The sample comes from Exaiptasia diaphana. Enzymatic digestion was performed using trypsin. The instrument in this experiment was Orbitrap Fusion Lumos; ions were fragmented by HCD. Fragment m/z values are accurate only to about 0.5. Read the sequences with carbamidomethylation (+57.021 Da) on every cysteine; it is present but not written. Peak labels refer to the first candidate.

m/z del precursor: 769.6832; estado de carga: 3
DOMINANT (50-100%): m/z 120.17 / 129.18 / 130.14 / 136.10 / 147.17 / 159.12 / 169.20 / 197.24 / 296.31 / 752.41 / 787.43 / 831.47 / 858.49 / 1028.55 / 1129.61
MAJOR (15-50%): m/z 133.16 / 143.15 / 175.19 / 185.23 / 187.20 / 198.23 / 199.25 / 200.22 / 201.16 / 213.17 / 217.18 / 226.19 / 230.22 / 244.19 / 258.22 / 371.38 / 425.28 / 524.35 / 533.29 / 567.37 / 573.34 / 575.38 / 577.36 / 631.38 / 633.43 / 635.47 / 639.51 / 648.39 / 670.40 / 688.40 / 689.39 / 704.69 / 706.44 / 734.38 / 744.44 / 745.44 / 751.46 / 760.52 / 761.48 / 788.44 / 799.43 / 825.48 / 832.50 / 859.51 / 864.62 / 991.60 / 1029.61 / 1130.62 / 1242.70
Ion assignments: 147.17 -> y1 +K; 734.38 -> y6; 831.47 -> y7 +P; 991.60 -> y8 +C; 825.48 -> b8; 577.36 -> b11^2+ +WAA; 787.43 -> b14^2+ +YCP; 129.18 -> y1-H2O; 120.17 -> imm. F; 136.10 -> imm. Y; 159.12 -> imm. W; 832.50 -> y7 isotope
Interpretation: QGHVGAQFWAAYCPCDAQLK
Est. probability: 0.90
Monoisotopic mass: 2306.0361 Da
Share of listed intensity explained: 25%
Cleavages seen: 6 of 19
Organism: Exaiptasia diaphana
Measured neutral mass: 2306.028 Da